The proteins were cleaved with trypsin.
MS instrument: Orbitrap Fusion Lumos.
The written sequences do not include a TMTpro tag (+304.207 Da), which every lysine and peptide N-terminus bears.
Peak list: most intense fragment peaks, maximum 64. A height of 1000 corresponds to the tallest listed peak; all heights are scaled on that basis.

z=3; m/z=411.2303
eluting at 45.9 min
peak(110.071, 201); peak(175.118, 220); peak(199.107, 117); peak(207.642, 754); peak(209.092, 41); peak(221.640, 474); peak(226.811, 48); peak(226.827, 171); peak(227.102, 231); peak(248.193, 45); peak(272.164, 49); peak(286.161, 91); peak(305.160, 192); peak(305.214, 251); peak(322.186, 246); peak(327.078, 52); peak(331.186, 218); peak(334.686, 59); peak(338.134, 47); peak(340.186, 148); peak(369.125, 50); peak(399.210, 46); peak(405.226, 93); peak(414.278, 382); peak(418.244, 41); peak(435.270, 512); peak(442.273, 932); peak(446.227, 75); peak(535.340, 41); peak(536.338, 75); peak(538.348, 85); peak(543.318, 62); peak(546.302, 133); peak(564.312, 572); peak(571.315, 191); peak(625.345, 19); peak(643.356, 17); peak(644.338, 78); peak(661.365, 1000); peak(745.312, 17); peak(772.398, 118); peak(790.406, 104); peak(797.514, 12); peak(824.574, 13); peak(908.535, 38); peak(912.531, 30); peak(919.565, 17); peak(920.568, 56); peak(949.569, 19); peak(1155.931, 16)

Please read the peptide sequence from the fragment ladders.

Since the precursor at m/z 411.2303 has charge 3+, its neutral mass is 1230.669 Da.

Start at 19.018 (water plus a proton) and follow the y series from the C-terminus:
y1 175.118: +156.100 = R
y2 322.186: +147.068 = F
y3 435.270: +113.084 = L/I
y4 564.312: +129.042 = E
y5 661.365: +97.053 = P
y6 790.406: +129.041 = E
Interval from the last y ion to the full peptide (MH+): 441.27 = H with the terminal +304.21

b series, reading in from the N-terminus, initial value a proton (1.007):
b1 442.273: +441.266 = H with the terminal +304.21
b2 571.315: +129.042 = E

The peptide assignment is HEPEIFR, for which the calculated mass is 1230.668 Da. Telling L from I takes more than these masses.

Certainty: 99%
Assignments: 661.365 y5, 442.273 b1, 564.312 y4, 435.270 y3, 221.640 b1 2+, 414.278 a1, 305.214 tag ion, 322.186 y2, 227.102 int(EP), 175.118 y1, 331.186 y5 2+, 110.071 imm(H), 305.160 y2-NH3, 571.315 b2, 340.186 int(PEI), 546.302 y4-H2O, 772.398 y6-H2O, 199.107 int(EP-CO), 790.406 y6, 405.226 parent-H2O 3+, 286.161 b2 2+, 644.338 y5-NH3, 543.318 a2, 334.686 b3 2+, 399.210 b4 2+, 209.092 int(EP-H2O), 418.244 y3-NH3, 643.356 y5-H2O